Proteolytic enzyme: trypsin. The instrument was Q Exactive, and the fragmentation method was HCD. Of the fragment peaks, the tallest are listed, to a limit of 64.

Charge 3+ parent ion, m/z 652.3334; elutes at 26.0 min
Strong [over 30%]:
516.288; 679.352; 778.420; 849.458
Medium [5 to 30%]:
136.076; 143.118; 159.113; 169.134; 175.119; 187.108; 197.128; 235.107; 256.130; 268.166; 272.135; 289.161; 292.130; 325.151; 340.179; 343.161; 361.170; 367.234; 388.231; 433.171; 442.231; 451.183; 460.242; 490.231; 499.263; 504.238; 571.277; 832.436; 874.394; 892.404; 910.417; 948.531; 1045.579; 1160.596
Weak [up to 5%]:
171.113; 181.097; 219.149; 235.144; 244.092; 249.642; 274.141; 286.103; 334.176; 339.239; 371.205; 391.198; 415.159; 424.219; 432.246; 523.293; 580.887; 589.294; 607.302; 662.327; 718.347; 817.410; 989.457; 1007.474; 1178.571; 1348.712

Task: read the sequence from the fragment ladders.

Precursor neutral mass is 1953.978 Da (m/z 652.3334, charge state 3+).

From the C-terminus, the y series, with water plus one proton (19.018) as its origin:
y1 175.119: +156.101 = R
y2 289.161: +114.042 = N
y3 388.231: +99.070 = V
y4 516.288: +128.057 = Q
y5 679.352: +163.064 = Y
y6 778.420: +99.068 = V
y7 849.458: +71.038 = A
y8 948.531: +99.073 = V
y9 1045.579: +97.048 = P
y10 1160.596: +115.017 = D
MH+ - last y ion: 794.39 = an unread stretch

Reading the b ions from the N-terminus, with a proton (1.007) as the start:
b2 187.108: +186.101 = possibly S + V (order not shown)
b3 274.141: +87.033 = S
b4 361.170: +87.029 = S
b5 460.242: +99.072 = V
b6 607.302: +147.060 = F
b(n) 910.417: +303.115 = an unread stretch
b(n) 1007.474: +97.057 = P

Across the two ladders, b 607.302 to the complement of y 1160.596: 188.09 = possibly S + T (order not shown)

Sequence with mass gaps: (186.101 Da)SSVF(188.09 Da)DPVAVYQVNR.

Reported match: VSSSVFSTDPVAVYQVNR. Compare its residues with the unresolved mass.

186.101 = VS (calculated 186.100)
188.09 = ST (calculated 188.080)
Calculated mass 1953.980 Da; observed 1953.978 Da.

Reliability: confident
Assigned peaks:
imm. Y: 136.076
internal VA-28: 143.118
a2: 159.113
internal PV-28: 169.134
internal VA: 171.113
y1: 175.119
b2: 187.108
internal PV: 197.128
internal FS: 235.107
b3-18: 256.130
internal PVA: 268.166
y2-17: 272.135
b3: 274.141
y2: 289.161
internal YQ: 292.130
internal SVF: 334.176
y5^2: 340.179
b4-18: 343.161
b4: 361.170
internal PVAV: 367.234
y3-17: 371.205
y3: 388.231
internal VYQ: 391.198
a5: 432.246
b5-18: 442.231
internal FSTD: 451.183
b5: 460.242
y4-17: 499.263
y4: 516.288
y9^2: 523.293
b6-18: 589.294
b6: 607.302
y5-17: 662.327
y5: 679.352
y6: 778.420
y7-17: 832.436
y7: 849.458
b9-18: 892.404
b9: 910.417
y8: 948.531
b10-18: 989.457
b10: 1007.474
y9: 1045.579
y10: 1160.596